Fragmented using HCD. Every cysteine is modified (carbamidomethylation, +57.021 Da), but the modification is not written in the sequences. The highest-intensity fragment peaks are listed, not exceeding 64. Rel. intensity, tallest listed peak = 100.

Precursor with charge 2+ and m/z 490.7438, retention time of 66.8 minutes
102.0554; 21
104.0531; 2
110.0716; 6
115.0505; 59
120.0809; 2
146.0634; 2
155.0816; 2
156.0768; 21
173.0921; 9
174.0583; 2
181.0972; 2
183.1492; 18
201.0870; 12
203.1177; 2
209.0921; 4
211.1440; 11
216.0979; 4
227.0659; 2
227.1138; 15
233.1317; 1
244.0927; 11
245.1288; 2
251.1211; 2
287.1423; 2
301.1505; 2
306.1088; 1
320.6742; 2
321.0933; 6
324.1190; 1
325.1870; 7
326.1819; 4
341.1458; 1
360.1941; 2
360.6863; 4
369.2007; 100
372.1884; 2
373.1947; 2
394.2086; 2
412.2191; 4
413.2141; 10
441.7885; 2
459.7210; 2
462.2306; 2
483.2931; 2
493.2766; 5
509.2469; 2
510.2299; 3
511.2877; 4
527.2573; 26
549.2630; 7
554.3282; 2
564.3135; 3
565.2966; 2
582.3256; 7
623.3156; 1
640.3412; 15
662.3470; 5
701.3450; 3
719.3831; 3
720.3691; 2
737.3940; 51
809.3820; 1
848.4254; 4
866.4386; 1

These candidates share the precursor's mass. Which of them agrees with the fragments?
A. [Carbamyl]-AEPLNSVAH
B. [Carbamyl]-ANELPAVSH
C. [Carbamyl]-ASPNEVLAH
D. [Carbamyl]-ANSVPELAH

A.

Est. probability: 0.99
Peak annotations:
* 102.0554 = immonium E
* 110.0716 = immonium H
* 115.0505 = b1
* 156.0768 = y1
* 183.1492 = internal PL-CO
* 211.1440 = internal PL
* 216.0979 = a2
* 227.1138 = y2
* 244.0927 = b2
* 301.1505 = internal NSV
* 320.6742 = y6^2
* 325.1870 = internal PLN
* 326.1819 = y3
* 341.1458 = b3
* 360.1941 = y7-H2O^2
* 360.6863 = y7-NH3^2
* 369.2007 = y7^2
* 372.1884 = internal NSVA
* 412.2191 = internal PLNS
* 413.2141 = y4
* 509.2469 = y5-H2O
* 510.2299 = y5-NH3
* 511.2877 = internal PLNSV
* 527.2573 = y5
* 582.3256 = internal PLNSVA
* 623.3156 = y6-NH3
* 640.3412 = y6
* 719.3831 = y7-H2O
* 720.3691 = y7-NH3
* 737.3940 = y7
* 848.4254 = y8-H2O
* 866.4386 = y8